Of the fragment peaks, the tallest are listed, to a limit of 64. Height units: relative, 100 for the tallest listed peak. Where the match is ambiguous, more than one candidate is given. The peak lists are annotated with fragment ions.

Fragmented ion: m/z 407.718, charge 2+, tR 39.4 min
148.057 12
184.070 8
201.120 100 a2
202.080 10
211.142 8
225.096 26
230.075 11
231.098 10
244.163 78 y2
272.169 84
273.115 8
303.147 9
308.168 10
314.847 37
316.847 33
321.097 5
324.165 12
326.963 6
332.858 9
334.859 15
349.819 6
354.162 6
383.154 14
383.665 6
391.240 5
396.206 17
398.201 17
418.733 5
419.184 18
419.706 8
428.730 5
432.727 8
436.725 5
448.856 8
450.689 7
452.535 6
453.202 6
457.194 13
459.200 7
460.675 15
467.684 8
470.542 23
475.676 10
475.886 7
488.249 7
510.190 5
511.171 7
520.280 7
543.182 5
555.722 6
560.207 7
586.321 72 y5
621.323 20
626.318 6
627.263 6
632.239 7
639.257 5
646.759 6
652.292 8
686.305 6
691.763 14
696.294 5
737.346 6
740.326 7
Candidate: DINDIPK [moderate, 70%]
Neutral mass: 813.421 Da

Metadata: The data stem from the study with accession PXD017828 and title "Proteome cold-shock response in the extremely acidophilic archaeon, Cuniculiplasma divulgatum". The sample was obtained from Cuniculiplasma divulgatum. Cells bead-beaten in ammonium bicarbonate with protease inhibitors; RapiGest denaturation, DTT/iodoacetamide, overnight trypsin digestion; glycophosphorylase B standard spiked; nanoACQUITY UPLC with SYNAPT G2-Si label-free quantification. Experimental condition: strain: S5 (JCM 30642T); material: cells; medium: modified DSMZ medium 88. Protein cleavage by trypsin.